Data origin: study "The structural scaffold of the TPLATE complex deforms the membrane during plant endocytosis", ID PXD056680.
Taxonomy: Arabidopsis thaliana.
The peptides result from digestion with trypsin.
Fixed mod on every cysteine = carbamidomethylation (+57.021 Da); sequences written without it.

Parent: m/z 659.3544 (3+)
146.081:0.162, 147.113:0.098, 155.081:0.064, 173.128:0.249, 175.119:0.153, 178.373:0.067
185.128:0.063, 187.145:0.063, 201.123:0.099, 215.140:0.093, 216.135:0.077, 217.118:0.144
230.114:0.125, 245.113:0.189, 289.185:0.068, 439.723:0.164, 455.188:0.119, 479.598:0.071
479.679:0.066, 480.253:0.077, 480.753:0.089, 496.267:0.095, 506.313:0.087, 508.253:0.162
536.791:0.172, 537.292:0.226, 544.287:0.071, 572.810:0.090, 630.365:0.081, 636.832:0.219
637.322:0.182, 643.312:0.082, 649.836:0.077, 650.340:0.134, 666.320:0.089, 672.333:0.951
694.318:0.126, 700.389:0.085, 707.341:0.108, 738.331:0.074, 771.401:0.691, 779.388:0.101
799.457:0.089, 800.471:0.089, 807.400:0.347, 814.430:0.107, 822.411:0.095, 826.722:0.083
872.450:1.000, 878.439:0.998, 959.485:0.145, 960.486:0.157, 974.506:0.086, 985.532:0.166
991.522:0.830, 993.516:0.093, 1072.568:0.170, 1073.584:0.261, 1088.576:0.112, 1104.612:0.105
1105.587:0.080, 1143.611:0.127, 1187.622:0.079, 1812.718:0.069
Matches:
- AVAEHGELALITVE(-18.01)GSQAAK [0.50]
- AVAEHGELALITVEGS(-18.01)QAAK [0.35]
- other [0.15]
Matched peaks for the leading candidate:
146.081:0.162 (none), 147.113:0.098 (y1), 155.081:0.064 (none), 173.128:0.249 (none), 175.119:0.153 (none), 178.373:0.067 (none)
185.128:0.063 (int(LA)), 187.145:0.063 (int(IT-CO)), 201.123:0.099 (y2-NH3), 215.140:0.093 (int(IT)), 216.135:0.077 (none), 217.118:0.144 (none)
230.114:0.125 (none), 245.113:0.189 (none), 289.185:0.068 (y3), 439.723:0.164 (b9^2), 455.188:0.119 (none), 479.598:0.071 (none)
479.679:0.066 (none), 480.253:0.077 (none), 480.753:0.089 (none), 496.267:0.095 (b10^2), 506.313:0.087 (none), 508.253:0.162 (b5)
536.791:0.172 (none), 537.292:0.226 (none), 544.287:0.071 (none), 572.810:0.090 (none), 630.365:0.081 (none), 636.832:0.219 (none)
637.322:0.182 (none), 643.312:0.082 (none), 649.836:0.077 (none), 650.340:0.134 (none), 666.320:0.089 (a7), 672.333:0.951 (y7)
694.318:0.126 (b7), 700.389:0.085 (none), 707.341:0.108 (none), 738.331:0.074 (none), 771.401:0.691 (y8), 779.388:0.101 (none)
799.457:0.089 (none), 800.471:0.089 (none), 807.400:0.347 (b8), 814.430:0.107 (none), 822.411:0.095 (none), 826.722:0.083 (none)
872.450:1.000 (y9), 878.439:0.998 (b9), 959.485:0.145 (none), 960.486:0.157 (none), 974.506:0.086 (none), 985.532:0.166 (y10)
991.522:0.830 (b10), 993.516:0.093 (none), 1072.568:0.170 (none), 1073.584:0.261 (none), 1088.576:0.112 (none), 1104.612:0.105 (b11)
1105.587:0.080 (none), 1143.611:0.127 (none), 1187.622:0.079 (none), 1812.718:0.069 (none)